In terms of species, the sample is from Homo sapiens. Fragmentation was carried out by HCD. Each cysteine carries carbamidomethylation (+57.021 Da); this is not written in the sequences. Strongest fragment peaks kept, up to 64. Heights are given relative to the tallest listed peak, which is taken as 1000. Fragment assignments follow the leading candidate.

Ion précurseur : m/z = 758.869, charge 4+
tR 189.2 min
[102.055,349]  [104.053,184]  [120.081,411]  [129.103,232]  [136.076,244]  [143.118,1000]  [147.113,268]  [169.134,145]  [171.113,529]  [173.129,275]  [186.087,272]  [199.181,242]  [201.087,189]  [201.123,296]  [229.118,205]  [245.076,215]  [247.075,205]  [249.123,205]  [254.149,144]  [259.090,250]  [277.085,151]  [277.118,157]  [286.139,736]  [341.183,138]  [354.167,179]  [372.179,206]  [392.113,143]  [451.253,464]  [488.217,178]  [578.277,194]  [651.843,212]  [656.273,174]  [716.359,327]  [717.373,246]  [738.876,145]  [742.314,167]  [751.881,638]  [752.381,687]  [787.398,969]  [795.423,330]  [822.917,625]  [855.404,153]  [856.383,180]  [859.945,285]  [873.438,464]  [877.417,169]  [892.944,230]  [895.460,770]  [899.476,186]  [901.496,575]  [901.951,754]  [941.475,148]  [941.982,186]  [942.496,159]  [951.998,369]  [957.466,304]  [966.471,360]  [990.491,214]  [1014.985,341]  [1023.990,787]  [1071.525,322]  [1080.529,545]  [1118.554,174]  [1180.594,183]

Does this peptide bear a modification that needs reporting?
No, none.

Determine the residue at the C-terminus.
K, that is, lysine.

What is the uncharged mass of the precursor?
Applying (m/z − 1.00728) × 4 yields 3031.447 Da.

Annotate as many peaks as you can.
143.118,a2
787.398,y13++
1023.990,y18++
901.951,y16++
286.139,b3
752.381,y12++ iso1
751.881,y12++
822.917,y14++
1080.529,y19++
171.113,b2
873.438,y15++
966.471,y17++
102.055,Imm-E
1014.985,y18-H2O++
716.359,y11++
1071.525,y19-H2O++
957.466,y17-H2O++
201.123,internal-SL
173.129,internal-SL-CO
186.087,internal-AN
147.113,y1
717.373,y5
136.076,Imm-Y
129.103,y1-H2O
892.944,y16-H2O++
245.076,internal-DE
990.491,y7
651.843,y10++
247.075,internal-DM
229.118,internal-LD
201.087,internal-AE
104.053,Imm-M
1180.594,y21++
856.383,b9-NH3
488.217,b5
1118.554,y8
656.273,b7-NH3
877.417,y6
742.314,b8-H2O
855.404,b9-H2O

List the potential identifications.
GLDMANASLLDEGTAAAEALQLCYRHNK
Reliability: 0.99

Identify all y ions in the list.
y1, y5, y6, y7, y8, y10, y11, y12, y13, y14, y15, y16, y17, y18, y19 and y21.